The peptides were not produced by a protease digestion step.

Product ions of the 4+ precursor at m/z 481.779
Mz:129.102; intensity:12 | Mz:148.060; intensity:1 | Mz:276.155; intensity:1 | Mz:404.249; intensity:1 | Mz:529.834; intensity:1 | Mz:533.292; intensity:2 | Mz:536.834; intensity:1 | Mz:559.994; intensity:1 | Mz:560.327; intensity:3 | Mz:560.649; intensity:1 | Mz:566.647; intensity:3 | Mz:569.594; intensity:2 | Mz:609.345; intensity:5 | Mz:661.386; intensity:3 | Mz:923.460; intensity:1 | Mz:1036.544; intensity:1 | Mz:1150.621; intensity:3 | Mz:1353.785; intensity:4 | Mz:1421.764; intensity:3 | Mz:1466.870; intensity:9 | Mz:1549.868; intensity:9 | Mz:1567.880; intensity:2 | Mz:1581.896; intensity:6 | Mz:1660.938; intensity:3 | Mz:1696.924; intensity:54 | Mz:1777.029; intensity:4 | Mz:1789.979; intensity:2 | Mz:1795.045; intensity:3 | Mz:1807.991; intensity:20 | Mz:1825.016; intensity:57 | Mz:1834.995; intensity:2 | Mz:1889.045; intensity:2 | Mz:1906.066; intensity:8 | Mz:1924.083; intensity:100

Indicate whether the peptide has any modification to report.
Negative.

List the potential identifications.
  VKDDIFRIYIKEKKE: secure, 99%

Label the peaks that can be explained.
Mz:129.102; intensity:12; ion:unassigned | Mz:148.060; intensity:1; ion:y1 | Mz:276.155; intensity:1; ion:y2 | Mz:404.249; intensity:1; ion:y3 | Mz:529.834; intensity:1; ion:unassigned | Mz:533.292; intensity:2; ion:y4 | Mz:536.834; intensity:1; ion:unassigned | Mz:559.994; intensity:1; ion:unassigned | Mz:560.327; intensity:3; ion:unassigned | Mz:560.649; intensity:1; ion:unassigned | Mz:566.647; intensity:3; ion:unassigned | Mz:569.594; intensity:2; ion:unassigned | Mz:609.345; intensity:5; ion:unassigned | Mz:661.386; intensity:3; ion:y5 | Mz:923.460; intensity:1; ion:unassigned | Mz:1036.544; intensity:1; ion:unassigned | Mz:1150.621; intensity:3; ion:b9 | Mz:1353.785; intensity:4; ion:y10 | Mz:1421.764; intensity:3; ion:unassigned | Mz:1466.870; intensity:9; ion:y11 | Mz:1549.868; intensity:9; ion:unassigned | Mz:1567.880; intensity:2; ion:unassigned | Mz:1581.896; intensity:6; ion:y12 | Mz:1660.938; intensity:3; ion:unassigned | Mz:1696.924; intensity:54; ion:y13 | Mz:1777.029; intensity:4; ion:b14 | Mz:1789.979; intensity:2; ion:unassigned | Mz:1795.045; intensity:3; ion:unassigned | Mz:1807.991; intensity:20; ion:y14-NH3 | Mz:1825.016; intensity:57; ion:y14 | Mz:1834.995; intensity:2; ion:unassigned | Mz:1889.045; intensity:2; ion:unassigned | Mz:1906.066; intensity:8; ion:unassigned | Mz:1924.083; intensity:100; ion:p

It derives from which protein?
Sequestosome 1 (SQSTM1, A0A3Q1LVE4), residues 90 to 104.